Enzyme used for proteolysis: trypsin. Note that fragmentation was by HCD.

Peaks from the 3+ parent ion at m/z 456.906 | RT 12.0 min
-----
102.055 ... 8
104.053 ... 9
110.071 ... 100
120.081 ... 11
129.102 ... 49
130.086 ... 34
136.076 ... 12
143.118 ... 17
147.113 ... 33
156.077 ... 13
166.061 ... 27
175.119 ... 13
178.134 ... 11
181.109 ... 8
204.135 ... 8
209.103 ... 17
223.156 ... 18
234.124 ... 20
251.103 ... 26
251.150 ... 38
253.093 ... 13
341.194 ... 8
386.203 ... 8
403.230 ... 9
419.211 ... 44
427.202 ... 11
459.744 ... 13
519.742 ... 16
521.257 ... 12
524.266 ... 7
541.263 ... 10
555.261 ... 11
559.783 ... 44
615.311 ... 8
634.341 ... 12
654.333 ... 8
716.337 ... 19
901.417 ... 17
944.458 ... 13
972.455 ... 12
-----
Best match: LHAEFRPDQGAK
P(correct): 99%
Other possibilities: none in contention
PTMs: none
Backbone bonds with an ion: 7 of 11
Neutral mass: 1367.696 Da
Order not shown by the fragments: F5-R6, P7-D8, Q9-A11
Peak identities: 147.113 y1 | 403.230 y4 | 615.311 y6 | 459.744 y8^2 | 524.266 y9^2 | 559.783 y10^2 | 419.211 y11^3 | 251.150 b2 | 129.102 y1-H2O | 130.086 y1-NH3 | 223.156 a2 | 181.109 internal-HA-CO | 209.103 internal-HA | 102.055 imm. E | 110.071 imm. H | 120.081 imm. F